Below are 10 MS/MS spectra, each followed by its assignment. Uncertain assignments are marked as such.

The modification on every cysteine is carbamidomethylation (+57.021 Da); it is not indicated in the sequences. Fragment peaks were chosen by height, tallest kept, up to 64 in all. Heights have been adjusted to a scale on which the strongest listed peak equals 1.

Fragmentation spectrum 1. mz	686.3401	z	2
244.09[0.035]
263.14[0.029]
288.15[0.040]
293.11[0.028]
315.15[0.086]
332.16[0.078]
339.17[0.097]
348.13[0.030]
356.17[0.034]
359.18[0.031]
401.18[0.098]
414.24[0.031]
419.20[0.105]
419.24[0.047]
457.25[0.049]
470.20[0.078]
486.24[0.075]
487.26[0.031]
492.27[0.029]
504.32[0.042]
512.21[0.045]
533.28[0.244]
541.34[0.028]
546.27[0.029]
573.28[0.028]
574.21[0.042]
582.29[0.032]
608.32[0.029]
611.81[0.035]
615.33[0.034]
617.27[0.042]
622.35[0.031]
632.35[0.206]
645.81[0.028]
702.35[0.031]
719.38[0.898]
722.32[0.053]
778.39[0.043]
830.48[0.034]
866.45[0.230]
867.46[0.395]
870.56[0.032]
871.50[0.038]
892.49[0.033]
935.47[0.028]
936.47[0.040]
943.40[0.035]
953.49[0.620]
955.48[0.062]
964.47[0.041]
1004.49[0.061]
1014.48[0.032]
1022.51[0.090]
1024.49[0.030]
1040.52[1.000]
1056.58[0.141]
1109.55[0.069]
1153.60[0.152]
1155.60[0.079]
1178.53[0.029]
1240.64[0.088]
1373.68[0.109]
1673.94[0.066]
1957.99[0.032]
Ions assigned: internal SLS (288.15), b(3) (332.16), b(4)-H2O (401.18), b(4) (419.20), y(12)-H2O++ (611.81), y(7)-NH3 (778.39), y(8) (866.45), y(9)-H2O (935.47), y(9) (953.49), y(10)-H2O (1022.51), y(10) (1040.52), y(11) (1153.60), y(12) (1240.64)
Best hit: MSLSSALFSVSDK (confidence 65%); MSSLSALFSVSDK (confidence 10%)

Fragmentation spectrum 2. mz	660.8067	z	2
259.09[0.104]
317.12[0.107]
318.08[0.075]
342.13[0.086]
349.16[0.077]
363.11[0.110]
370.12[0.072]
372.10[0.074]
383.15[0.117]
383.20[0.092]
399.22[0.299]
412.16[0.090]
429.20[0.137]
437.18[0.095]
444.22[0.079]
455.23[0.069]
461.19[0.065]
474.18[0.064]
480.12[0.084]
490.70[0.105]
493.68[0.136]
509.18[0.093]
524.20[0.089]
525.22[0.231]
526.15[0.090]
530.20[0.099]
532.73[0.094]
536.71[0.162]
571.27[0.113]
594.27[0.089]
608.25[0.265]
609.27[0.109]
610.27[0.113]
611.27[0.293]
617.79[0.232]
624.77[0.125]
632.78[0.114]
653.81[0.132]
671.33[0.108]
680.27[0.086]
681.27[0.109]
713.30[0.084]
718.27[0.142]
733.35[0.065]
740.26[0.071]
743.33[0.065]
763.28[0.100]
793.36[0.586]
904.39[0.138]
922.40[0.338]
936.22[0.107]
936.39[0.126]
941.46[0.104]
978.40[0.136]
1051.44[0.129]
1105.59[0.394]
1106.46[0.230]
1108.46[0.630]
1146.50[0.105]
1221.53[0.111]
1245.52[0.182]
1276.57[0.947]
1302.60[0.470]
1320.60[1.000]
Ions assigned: b(4) (399.22), internal LGEE (429.20), y(11)++ (611.27), y(6) (680.27), y(7) (793.36), y(8)-H2O (904.39), y(8) (922.40), y(9) (1051.44), y(10) (1108.46), y(11) (1221.53)
Best hit: VLGEELDGCNSK (confidence 99%)

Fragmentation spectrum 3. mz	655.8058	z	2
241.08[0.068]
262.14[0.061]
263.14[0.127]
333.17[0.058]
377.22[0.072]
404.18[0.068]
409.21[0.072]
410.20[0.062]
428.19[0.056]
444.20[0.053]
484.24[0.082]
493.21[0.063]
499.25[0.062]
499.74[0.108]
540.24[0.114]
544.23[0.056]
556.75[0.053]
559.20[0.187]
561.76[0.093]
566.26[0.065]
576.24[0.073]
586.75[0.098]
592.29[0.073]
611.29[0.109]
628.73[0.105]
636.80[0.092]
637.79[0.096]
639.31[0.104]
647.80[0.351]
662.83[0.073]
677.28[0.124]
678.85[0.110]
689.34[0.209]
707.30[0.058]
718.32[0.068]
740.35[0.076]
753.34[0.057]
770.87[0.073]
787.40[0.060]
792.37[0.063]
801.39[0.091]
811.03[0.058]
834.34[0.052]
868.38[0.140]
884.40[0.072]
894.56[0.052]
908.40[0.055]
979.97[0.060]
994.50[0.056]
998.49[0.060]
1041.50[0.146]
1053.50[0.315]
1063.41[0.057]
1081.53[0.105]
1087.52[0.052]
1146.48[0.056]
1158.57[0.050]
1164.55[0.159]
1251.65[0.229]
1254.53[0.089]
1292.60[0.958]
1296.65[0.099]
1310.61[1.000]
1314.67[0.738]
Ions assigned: b(2)-NH3 (241.08), y(2) (262.14), y(3) (409.21), y(4) (540.24), y(5) (611.29), b(7)-H2O (753.34), y(7) (868.38), b(8)-H2O (884.40), y(9) (1053.50), b(10)-H2O (1146.48), y(10)-NH3 (1164.55)
Best hit: EQGKEQAMFDK (confidence 90%)

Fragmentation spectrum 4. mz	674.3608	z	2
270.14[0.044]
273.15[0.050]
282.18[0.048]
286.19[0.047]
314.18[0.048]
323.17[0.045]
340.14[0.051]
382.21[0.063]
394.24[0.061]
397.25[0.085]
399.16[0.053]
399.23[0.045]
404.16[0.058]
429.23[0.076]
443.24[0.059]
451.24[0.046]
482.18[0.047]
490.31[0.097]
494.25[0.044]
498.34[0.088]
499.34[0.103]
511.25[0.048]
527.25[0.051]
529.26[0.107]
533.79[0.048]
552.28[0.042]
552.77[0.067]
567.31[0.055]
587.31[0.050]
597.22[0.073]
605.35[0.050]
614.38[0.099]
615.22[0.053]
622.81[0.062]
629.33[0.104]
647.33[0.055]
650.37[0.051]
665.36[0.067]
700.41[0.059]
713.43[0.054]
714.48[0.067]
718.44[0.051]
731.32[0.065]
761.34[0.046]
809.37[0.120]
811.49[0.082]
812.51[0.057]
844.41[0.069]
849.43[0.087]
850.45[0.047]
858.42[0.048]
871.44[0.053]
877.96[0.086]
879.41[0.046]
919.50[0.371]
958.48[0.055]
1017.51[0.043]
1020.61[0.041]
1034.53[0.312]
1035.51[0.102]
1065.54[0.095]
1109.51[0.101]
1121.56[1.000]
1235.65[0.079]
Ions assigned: b(4) (429.23), y(8)-H2O++ (451.24), y(4) (490.31), y(10)-H2O++ (552.28), y(10)-NH3++ (552.77), y(5)-NH3 (587.31), p-H2O++ (665.36), y(6)-NH3 (700.41), b(8) (858.42), y(8) (919.50), y(9)-NH3 (1017.51), y(9) (1034.53), y(10) (1121.56)
Best hit: LLSDSDLNVLMK (confidence 90%)

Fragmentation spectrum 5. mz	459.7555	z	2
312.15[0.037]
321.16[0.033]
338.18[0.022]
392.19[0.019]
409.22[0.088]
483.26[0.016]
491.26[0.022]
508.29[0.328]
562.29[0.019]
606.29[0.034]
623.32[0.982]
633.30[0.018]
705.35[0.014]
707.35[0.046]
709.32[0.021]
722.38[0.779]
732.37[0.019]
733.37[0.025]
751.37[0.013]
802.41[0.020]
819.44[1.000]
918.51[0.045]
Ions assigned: internal PVD (312.15), y(2)-NH3 (321.16), y(2) (338.18), y(3)-NH3 (392.19), y(3) (409.22), y(4)-NH3 (491.26), y(4) (508.29), y(5)-NH3 (606.29), y(5) (623.32), y(6)-NH3 (705.35), y(6) (722.38), y(7)-NH3 (802.41), y(7) (819.44), p (918.51)
Best hit: VPVDVAYR (confidence 99%)

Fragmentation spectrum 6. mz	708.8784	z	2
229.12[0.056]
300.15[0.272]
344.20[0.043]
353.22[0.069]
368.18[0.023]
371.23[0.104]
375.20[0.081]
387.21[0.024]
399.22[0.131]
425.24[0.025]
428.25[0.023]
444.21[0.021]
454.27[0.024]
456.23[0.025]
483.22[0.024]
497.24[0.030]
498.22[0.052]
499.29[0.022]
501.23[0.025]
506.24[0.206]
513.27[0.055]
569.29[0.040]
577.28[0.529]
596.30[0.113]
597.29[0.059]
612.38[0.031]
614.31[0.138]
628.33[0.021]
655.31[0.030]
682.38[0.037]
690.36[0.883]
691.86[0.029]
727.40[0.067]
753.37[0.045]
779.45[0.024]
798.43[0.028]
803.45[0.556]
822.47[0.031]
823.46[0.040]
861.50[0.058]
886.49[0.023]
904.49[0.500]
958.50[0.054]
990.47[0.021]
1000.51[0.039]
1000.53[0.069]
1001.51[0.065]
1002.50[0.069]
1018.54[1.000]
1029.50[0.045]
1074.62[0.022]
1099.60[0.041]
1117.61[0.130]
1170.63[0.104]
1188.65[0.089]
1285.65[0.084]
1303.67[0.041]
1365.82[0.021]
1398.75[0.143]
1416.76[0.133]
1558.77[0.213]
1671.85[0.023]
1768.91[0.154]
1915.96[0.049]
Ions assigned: b(2) (229.12), b(3) (300.15), a(4) (371.23), y(3) (375.20), internal LAMA (387.21), b(4) (399.22), internal VNTL (428.25), y(4) (506.24), b(5) (513.27), y(5) (577.28), b(6)-H2O (596.30), b(6)-NH3 (597.29), b(6) (614.31), y(6) (690.36), b(7) (727.40), y(7) (803.45), b(8)-H2O (822.47), b(8)-NH3 (823.46), y(8)-H2O (886.49), y(8) (904.49), y(9)-H2O (1000.53), y(9)-NH3 (1001.51), y(9) (1018.54), y(10)-H2O (1099.60), y(10) (1117.61), y(11)-H2O (1170.63), y(11) (1188.65), y(12)-H2O (1285.65), y(12) (1303.67)
Best hit: LDAVNTLLAMAER (confidence 99%)

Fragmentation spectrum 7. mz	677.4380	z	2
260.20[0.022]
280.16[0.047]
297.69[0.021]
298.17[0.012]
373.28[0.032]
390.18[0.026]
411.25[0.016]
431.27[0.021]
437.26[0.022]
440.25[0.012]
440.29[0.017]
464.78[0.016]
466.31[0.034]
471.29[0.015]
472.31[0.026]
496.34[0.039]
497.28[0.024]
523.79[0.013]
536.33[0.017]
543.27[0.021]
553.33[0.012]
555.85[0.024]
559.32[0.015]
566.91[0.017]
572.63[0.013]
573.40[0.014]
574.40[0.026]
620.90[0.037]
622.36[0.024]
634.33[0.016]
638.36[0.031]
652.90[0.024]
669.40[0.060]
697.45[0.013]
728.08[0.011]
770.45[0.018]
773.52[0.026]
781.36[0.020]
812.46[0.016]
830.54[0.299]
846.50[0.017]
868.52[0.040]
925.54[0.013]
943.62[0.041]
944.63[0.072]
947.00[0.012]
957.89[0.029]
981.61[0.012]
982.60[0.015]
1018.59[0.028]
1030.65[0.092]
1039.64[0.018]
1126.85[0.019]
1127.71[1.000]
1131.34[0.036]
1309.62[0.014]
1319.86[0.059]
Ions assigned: y(2) (260.20), y(3) (373.28), b(4) (411.25), y(9)++ (472.31), y(11)-NH3++ (555.85), y(5) (573.40), y(12)++ (620.90), y(7) (773.52), y(8) (830.54), y(9) (943.62), b(10) (981.61), y(10) (1030.65), y(11) (1127.71)
Best hit: LLPSIGLSTVLLK (confidence 99%)

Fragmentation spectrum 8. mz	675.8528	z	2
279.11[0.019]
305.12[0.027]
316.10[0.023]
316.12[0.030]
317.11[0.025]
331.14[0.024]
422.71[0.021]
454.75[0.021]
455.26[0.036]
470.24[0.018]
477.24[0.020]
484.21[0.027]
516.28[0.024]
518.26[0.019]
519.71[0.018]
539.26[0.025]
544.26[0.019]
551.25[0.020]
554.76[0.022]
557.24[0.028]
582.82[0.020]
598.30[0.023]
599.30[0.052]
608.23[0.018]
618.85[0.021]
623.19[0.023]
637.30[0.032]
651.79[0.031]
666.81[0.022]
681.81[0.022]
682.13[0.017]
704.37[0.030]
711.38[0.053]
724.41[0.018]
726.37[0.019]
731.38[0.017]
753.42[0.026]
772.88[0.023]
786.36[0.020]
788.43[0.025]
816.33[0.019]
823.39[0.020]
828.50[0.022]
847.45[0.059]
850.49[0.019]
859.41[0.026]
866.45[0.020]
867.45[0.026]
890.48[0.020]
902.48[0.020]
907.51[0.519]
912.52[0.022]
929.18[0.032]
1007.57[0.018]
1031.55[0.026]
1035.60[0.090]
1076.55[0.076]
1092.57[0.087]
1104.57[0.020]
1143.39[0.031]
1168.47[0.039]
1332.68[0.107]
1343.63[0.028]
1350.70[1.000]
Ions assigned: y(9)++ (582.82), y(4) (598.30), y(5) (711.38), b(7) (753.42), y(7)-NH3 (890.48), y(7) (907.51), y(8) (1035.60), p (1350.70)
Best hit: DAEKPVLFFER (confidence 99%)

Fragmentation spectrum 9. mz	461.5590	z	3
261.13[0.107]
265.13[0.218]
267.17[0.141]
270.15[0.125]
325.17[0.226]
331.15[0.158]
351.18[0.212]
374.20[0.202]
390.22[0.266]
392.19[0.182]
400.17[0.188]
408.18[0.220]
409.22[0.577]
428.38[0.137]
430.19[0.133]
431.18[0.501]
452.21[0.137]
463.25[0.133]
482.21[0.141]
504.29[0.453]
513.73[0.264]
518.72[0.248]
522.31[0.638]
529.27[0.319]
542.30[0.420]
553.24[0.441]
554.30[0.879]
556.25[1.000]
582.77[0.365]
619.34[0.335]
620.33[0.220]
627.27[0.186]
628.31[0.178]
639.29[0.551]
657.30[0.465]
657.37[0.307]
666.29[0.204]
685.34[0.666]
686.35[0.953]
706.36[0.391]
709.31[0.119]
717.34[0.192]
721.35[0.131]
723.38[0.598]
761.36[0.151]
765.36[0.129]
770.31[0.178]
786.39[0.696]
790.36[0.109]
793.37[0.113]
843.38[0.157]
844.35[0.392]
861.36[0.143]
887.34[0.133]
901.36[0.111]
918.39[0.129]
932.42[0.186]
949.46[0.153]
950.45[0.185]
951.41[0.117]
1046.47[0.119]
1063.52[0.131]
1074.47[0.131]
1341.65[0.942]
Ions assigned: y(3)-NH3 (392.19), y(3) (409.22), b(7)++ (431.18), y(4)-H2O (504.29), y(4) (522.31), y(6)-NH3 (706.36), y(6) (723.38), b(7)-NH3 (844.35), b(7) (861.36), y(8) (1046.47)
Best hit: KHAYCSNLSFR (confidence 90%)

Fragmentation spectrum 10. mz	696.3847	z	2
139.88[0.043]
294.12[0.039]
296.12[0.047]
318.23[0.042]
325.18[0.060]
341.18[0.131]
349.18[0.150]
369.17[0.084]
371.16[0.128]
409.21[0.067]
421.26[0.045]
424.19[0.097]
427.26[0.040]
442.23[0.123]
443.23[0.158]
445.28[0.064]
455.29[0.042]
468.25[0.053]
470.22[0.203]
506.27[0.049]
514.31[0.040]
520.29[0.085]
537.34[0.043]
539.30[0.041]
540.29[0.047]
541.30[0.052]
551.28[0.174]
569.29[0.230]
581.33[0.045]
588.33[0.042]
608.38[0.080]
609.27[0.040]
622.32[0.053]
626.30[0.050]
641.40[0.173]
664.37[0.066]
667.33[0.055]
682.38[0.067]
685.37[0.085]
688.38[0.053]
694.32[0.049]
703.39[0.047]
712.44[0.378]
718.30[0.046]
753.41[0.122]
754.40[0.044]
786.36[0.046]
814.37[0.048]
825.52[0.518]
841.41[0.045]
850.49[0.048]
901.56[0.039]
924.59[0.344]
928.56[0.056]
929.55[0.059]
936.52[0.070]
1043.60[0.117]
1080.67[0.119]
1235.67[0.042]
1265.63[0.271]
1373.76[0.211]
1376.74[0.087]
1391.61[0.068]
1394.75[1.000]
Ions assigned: y(3) (349.18), b(6)-NH3 (685.37), b(8) (928.56), b(8) isotope (929.55), y(8) (936.52), b(9) (1043.60), y(11) (1235.67)
Best hit: RADLVFIIDSSR (confidence 90%)

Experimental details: The sample analysed here came from Homo sapiens. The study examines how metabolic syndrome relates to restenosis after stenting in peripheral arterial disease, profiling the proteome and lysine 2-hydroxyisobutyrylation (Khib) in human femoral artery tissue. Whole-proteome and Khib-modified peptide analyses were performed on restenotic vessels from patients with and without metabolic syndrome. Enzyme used for proteolysis: trypsin. Recorded on timsTOF Pro. The peak lists were processed by MaxQuant, which moves fragments of known charge to their 1+ m/z.